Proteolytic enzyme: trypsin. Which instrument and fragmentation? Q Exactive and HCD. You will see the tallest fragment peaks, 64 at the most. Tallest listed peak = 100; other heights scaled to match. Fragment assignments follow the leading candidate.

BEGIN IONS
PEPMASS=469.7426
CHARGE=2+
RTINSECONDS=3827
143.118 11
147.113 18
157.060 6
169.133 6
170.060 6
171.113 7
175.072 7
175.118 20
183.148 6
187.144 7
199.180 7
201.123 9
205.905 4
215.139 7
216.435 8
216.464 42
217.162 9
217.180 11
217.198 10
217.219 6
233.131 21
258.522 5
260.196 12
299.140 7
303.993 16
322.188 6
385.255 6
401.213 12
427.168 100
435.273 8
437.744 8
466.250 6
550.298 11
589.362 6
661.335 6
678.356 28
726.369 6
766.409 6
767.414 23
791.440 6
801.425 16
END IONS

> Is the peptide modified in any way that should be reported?
Yes, it has oxidation on M1.

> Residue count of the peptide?
7 residues.

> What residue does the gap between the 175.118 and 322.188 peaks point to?
A residue mass of 147.068, that of phenylalanine (F), matches the observed gap of 147.070.

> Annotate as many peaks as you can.
175.118: y1+ +R
322.188: y2+ +F
435.273: y3+ +L
550.298: y4+ +D
678.356: y5+ +Q
791.440: y6+ +L
661.335: y5-NH3+
233.131: a2+
437.744: parent-CH4SO++

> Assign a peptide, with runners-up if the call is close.
M[Oxidation]LQDLFR - confident

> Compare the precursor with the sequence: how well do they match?
The calculated m/z is 469.7418, so the error is +1.6 ppm.

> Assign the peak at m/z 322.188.
m/z 322.188 is identified as y2+, representing the last 2 residues (FR), charge 1+.